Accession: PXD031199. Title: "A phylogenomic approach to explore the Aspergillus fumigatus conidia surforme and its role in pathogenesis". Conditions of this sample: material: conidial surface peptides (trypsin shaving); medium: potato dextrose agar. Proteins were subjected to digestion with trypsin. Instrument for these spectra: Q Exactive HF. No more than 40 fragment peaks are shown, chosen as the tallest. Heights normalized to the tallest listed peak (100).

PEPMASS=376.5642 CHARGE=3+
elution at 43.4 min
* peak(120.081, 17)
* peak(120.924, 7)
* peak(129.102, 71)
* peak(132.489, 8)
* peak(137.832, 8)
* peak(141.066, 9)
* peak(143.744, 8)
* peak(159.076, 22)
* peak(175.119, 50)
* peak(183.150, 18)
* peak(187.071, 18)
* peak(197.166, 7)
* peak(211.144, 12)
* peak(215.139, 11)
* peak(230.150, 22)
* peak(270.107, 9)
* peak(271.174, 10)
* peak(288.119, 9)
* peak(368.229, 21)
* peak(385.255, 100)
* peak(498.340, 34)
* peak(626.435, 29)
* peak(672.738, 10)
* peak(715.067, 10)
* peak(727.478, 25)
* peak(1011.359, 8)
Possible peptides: {"TGELTKIPLR": "99%"}
Elemental formula: C50H90N14O15
Theoretical neutral mass: 1126.6710 Da
Bonds covered: 7 of 9
Neutral mass: 1126.671 Da
Order not shown by the fragments: T1-G2, P8-L9
Matched peaks: y1 at 175.119, y3 at 385.255, y4 at 498.340, y5 at 626.435, y6 at 727.478, b2 at 159.076, b3 at 288.119, y2-NH3 at 271.174, y3-NH3 at 368.229, b2-H2O at 141.066, b3-H2O at 270.107, internal-IP-CO at 183.150, internal-GE at 187.071, internal-IP at 211.144, internal-LT at 215.139, internal-TK at 230.150